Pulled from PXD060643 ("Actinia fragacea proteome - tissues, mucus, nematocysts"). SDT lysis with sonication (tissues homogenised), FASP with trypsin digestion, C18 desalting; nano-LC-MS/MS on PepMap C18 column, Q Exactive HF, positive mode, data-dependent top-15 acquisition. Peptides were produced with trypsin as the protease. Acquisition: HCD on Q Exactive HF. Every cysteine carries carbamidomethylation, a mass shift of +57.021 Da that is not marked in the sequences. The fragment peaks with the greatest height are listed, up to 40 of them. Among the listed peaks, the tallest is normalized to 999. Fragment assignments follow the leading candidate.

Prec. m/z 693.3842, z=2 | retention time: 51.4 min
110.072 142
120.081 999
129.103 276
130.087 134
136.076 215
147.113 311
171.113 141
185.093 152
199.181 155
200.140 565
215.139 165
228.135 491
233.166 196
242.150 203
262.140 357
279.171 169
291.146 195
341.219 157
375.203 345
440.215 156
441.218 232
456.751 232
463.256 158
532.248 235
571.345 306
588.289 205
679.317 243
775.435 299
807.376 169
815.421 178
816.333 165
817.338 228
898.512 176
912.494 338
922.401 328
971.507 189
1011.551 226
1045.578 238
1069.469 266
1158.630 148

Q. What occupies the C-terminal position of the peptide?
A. That is lysine (K).

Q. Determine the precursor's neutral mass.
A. 1384.754 Da [(m/z − 1.00728) × 2].

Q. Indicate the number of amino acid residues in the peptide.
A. Peptide length = 12 residues.

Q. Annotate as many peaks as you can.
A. 147.113 y1+, 262.140 y2+, 571.345 y5+, 775.435 y7+, 912.494 y8+, 456.751 y8++, 1158.630 y10+, 228.135 b2+, 375.203 b3+, 815.421 b7+, 1011.551 b9+, 129.103 y1-H2O+, 130.087 y1-NH3+, 200.140 a2+, 110.072 imm. H, 120.081 imm. F

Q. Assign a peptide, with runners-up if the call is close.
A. NIFVHGFPVIDK
Confidence: firm, 99%
Likely co-fragmented peptide: GGGFFDQFGGENR/2 at m/z 694.31, with 532.248 y5+, 679.317 y6+, 807.376 y7+, 922.401 y8+, 1069.469 y9+